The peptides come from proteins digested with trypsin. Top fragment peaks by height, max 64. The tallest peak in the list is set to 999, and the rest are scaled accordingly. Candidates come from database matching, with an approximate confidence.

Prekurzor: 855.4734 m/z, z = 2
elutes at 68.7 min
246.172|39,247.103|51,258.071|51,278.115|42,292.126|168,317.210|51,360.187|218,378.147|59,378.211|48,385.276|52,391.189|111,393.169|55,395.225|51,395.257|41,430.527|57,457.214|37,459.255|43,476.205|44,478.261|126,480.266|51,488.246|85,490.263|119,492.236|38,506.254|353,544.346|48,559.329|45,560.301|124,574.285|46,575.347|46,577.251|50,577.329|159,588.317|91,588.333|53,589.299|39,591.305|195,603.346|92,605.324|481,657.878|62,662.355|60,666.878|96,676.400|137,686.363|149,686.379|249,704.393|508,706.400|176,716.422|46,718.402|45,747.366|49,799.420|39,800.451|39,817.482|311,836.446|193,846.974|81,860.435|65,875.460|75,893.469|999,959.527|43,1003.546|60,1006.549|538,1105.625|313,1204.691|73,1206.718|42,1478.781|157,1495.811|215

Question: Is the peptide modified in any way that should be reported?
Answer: Modifications to report: none.

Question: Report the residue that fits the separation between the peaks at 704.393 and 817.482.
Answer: It works out to 113.089, which fits leucine or isoleucine (L/I) (residue mass 113.084).

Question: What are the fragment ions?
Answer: 544.346 -> y5, 836.446 -> y7, 893.469 -> y8, 1006.549 -> y9, 1105.625 -> y10, 1204.691 -> y11, 666.878 -> y12^2, 1495.811 -> y13, 506.254 -> b4, 605.324 -> b5, 704.393 -> b6, 817.482 -> b7, 1003.546 -> b9, 875.460 -> y8-18, 657.878 -> y12-18^2, 1478.781 -> y13-17, 360.187 -> b3-18, 488.246 -> b4-18, 686.379 -> b6-18, 800.451 -> b7-17, 478.261 -> a4, 577.329 -> a5, 676.400 -> a6, 846.974 -> p-17^2, 278.115 -> int(YN), 292.126 -> int(YQ), 490.263 -> int(YQVV)

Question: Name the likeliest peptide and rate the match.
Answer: LTYQVVLGEYNLAVK
ID confidence: 0.99
Other contenders: none

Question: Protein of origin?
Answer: Chymotrypsin-like elastase family member 3A (CELA3A, P09093, Homo sapiens), residues 79 to 93.

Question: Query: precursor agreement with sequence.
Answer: Computed m/z 855.4773, giving -4.5 ppm error.

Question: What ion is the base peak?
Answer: The peak at m/z 893.469 comes from y8, that is, the last 8 residues (GEYNLAVK), charge 1+.